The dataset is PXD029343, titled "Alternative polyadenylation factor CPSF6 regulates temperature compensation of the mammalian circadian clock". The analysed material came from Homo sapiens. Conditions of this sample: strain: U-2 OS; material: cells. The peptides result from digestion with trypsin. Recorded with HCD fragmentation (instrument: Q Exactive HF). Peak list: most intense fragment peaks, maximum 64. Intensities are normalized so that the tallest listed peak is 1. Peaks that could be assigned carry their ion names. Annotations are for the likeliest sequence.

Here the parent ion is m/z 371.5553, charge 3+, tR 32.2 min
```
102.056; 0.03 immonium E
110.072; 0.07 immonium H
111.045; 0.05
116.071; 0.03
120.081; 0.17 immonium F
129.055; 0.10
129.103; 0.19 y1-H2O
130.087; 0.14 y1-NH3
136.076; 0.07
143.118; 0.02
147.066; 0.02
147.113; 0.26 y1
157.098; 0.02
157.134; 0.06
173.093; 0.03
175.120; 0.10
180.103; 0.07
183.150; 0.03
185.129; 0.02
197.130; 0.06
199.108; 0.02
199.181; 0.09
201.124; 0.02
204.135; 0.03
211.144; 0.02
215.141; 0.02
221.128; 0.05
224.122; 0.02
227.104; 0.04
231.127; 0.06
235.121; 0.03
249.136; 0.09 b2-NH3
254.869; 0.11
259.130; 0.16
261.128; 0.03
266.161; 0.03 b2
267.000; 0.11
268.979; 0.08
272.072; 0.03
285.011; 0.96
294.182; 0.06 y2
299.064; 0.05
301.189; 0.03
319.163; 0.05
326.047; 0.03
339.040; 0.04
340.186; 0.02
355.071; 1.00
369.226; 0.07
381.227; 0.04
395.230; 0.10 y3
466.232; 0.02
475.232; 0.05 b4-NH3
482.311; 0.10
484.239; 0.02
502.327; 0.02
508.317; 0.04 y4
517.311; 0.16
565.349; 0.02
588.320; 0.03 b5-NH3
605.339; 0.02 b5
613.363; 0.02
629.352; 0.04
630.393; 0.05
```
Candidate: KHPELITFK
Chance of being right: 0.99
Chemical formula: C53H85N13O13; Monoisotopic mass: 1111.6390 Da; Precursor mass error: +4.6 ppm; Bond coverage: 5 of 8; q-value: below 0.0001; Protein match: TBC1 domain family member 23 (TBC1D23, Q9NUY8)